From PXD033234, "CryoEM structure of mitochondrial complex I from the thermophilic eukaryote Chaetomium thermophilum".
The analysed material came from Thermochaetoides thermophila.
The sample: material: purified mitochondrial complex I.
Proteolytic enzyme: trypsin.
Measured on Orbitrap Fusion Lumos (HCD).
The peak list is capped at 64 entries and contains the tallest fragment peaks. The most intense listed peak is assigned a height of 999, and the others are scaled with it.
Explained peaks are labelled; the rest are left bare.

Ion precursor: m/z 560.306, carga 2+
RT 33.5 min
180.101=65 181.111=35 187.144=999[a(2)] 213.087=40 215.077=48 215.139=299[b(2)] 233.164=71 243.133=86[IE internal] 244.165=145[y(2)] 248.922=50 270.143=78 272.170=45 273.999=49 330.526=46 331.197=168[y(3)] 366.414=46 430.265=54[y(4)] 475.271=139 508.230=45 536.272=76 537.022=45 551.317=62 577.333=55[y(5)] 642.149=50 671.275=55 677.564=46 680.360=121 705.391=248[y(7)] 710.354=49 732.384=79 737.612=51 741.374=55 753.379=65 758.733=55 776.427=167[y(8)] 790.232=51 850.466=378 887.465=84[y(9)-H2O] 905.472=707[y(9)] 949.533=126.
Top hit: TIEAGAFVSPK
Assignment confidence: 0.99
Mods: none
Molecular formula: C51H82N12O16
Explained intensity: 59%
Cleavages seen: 7 of 10
Protein match: hydroxymethylglutaryl-CoA lyase (CTHT_0015700, G0S221)
Residues: 100-110
Measured neutral mass: 1118.597 Da
Residues the ladder does not order: T1-I2, G5-A6, P10-K11